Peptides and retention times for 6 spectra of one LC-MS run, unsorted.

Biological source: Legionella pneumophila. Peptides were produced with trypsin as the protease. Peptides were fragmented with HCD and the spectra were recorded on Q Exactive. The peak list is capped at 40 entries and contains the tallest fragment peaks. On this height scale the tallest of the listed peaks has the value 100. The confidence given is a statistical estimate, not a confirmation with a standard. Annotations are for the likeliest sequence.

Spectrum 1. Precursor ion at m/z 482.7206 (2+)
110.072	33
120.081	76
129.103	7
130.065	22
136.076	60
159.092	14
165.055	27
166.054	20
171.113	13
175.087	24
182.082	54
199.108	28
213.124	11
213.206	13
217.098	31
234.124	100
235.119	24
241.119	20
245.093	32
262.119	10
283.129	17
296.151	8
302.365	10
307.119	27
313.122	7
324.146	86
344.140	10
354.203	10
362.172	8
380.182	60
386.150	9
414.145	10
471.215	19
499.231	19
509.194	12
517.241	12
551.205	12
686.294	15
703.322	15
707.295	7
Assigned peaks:
a2 234.124
WH internal 324.146
immonium F 120.081
immonium Y 136.076
y3 380.182
y1 182.082
immonium H 110.072
b2-NH3 245.093
PT internal 199.108
HP internal 235.119
y4-H2O 499.231
FWH internal 471.215
y2 283.129
y5 703.322
immonium W 159.092
PT-CO internal 171.113
y4 517.241
b2 262.119
y3-H2O 362.172
WH-CO internal 296.151
Proposed peptide: NFWHPTY, firm, 99%
Elution time: 29.5 minutes

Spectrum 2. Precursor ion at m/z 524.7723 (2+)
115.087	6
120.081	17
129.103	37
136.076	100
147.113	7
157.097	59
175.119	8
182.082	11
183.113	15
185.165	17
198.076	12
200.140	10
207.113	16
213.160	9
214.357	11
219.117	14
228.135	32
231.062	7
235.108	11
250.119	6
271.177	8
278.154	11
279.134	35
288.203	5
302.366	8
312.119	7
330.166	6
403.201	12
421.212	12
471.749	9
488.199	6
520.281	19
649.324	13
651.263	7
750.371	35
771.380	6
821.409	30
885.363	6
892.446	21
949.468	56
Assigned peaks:
b2 157.097
y9 949.468
a2 129.103
y6 750.371
b3 228.135
y7 821.409
y8 892.446
y4 520.281
y5 649.324
y3-H2O 403.201
y3 421.212
y2 278.154
a3 200.140
y1 147.113
TEV internal 330.166
Proposed peptide: VGAATEVE(+14.02)MK, good, 90%
Elution time: 16.9 minutes

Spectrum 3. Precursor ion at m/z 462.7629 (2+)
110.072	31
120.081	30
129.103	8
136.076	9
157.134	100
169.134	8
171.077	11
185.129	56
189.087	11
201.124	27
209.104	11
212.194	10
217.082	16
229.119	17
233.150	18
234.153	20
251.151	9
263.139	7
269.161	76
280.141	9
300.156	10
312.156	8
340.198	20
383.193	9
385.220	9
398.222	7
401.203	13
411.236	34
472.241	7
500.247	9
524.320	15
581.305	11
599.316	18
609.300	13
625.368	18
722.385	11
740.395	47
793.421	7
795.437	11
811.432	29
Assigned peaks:
a2 157.134
y2 269.161
b2 185.129
y7 740.395
y4 411.236
immonium H 110.072
y8 811.432
y3 340.198
y6 625.368
DT internal 217.082
y5 524.320
b4 401.203
y7-H2O 722.385
DT-CO internal 189.087
AH internal 209.104
b3 300.156
y2-H2O 251.151
b4-H2O 383.193
AAH internal 280.141
b8 793.421
Proposed peptide: LADTIAAHL, firm, 99%
Elution time: 27.9 minutes

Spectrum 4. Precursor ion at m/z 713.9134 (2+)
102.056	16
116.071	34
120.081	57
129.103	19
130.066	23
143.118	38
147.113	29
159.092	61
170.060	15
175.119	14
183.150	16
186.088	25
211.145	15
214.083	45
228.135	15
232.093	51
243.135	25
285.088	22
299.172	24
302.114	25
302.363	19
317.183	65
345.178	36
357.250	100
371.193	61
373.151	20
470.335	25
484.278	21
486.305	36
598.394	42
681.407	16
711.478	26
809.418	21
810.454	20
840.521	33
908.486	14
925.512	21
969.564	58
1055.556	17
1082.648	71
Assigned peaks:
y3 357.250
y10 1082.648
a4 317.183
EIGA internal 371.193
y9 969.564
b3 232.093
b3-H2O 214.083
y6 598.394
b4 345.178
y8 840.521
y1 147.113
y7 711.478
y4 470.335
y1-H2O 129.103
immonium E 102.056
Proposed peptide: SSGILEEIGALPIK, firm, 99%
Elution time: 46.8 minutes

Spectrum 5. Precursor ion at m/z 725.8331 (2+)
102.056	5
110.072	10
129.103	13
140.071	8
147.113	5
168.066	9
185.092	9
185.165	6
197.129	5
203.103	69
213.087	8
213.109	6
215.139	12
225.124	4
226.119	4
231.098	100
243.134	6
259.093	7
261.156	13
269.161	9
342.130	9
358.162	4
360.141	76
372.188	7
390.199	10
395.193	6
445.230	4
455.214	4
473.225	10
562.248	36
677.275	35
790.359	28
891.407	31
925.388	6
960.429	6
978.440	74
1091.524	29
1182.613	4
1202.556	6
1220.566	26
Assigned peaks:
b2 231.098
b3 360.141
y9 978.440
a2 203.103
y5 562.248
y6 677.275
y8 891.407
y10 1091.524
y7 790.359
y11 1220.566
y2 261.156
y1-H2O 129.103
TL internal 215.139
b4 473.225
y3 390.199
b3-H2O 342.130
b2-H2O 213.087
y3-H2O 372.188
EE internal 259.093
EL internal 243.134
y11-H2O 1202.556
y9-H2O 960.429
y1 147.113
immonium E 102.056
TL-H2O internal 197.129
a4 445.230
b4-H2O 455.214
EL-H2O internal 225.124
Proposed peptide: TEELSTLDGDENK, firm, 99%
Elution time: 18.2 minutes

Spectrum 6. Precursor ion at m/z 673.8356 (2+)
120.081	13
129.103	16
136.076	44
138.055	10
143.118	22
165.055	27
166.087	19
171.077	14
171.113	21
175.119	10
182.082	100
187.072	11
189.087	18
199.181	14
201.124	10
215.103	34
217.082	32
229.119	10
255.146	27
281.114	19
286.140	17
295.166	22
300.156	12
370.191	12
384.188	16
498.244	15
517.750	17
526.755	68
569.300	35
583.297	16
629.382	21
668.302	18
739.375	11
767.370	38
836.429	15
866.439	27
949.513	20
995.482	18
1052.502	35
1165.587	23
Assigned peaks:
y1 182.082
b10 2+ 526.755
immonium Y 136.076
b7 767.370
b10 1052.502
b2 217.082
b8 866.439
b11 1165.587
y2 295.166
GL-CO internal 143.118
GL internal 171.113
a2 189.087
b6 668.302
b9 995.482
b10-H2O 2+ 517.750
VEG internal 286.140
b11 2+ 583.297
b7 2+ 384.188
b9 2+ 498.244
EGL internal 300.156
a7 739.375
EG internal 187.072
VE internal 229.119
VE-CO internal 201.124
Proposed peptide: TDGKEHVVEGLY, firm, 99%
Elution time: 20.0 minutes